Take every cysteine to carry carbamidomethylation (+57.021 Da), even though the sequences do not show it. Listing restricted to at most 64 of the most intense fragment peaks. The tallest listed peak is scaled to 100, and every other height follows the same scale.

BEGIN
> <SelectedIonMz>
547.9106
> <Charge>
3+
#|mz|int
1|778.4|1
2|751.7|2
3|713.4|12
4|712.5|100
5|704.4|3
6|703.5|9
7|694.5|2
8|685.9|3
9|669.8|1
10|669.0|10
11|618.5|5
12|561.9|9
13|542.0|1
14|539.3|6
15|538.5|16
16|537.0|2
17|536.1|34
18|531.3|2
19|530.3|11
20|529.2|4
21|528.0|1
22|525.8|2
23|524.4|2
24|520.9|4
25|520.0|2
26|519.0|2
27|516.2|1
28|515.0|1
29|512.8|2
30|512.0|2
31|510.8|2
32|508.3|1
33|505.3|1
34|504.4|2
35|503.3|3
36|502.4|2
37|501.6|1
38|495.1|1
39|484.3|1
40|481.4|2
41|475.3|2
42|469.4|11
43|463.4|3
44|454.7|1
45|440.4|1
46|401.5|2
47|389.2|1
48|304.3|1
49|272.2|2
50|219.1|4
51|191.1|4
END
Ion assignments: y9^2+ 561.9 | y10^2+ 618.5 | y11^2+ 669.0 | y12^2+ 712.5 | y12^3+ 475.3 | y13^3+ 519.0 | b2 219.1 | y12-H2O^2+ 703.5 | y12-H2O^3+ 469.4 | a2 191.1
First choice: SMSTLNEKENEM[Oxidation]GR
Confidence in the match: 0.99
Modified residues: oxidation on M12
Molecular formula: C63H108N20O27S2
Calculated monoisotopic mass: 1640.7134 Da
Matched intensity: 52%
Bond coverage: 5 of 13
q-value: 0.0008
Stretches of unproven order: N6-R14

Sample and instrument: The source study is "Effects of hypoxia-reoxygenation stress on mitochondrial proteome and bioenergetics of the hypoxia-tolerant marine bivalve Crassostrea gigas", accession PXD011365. Taxon: Magallana gigas. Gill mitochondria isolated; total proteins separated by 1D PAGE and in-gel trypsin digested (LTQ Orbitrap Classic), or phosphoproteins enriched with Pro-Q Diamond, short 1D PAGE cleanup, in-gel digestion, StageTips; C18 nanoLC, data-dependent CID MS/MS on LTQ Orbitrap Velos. The sample: material: gill mitochondria; extract: phosphoprotein-enriched mitochondrial proteins. Digestion: trypsin. Fragment m/z values are accurate only to about 0.5.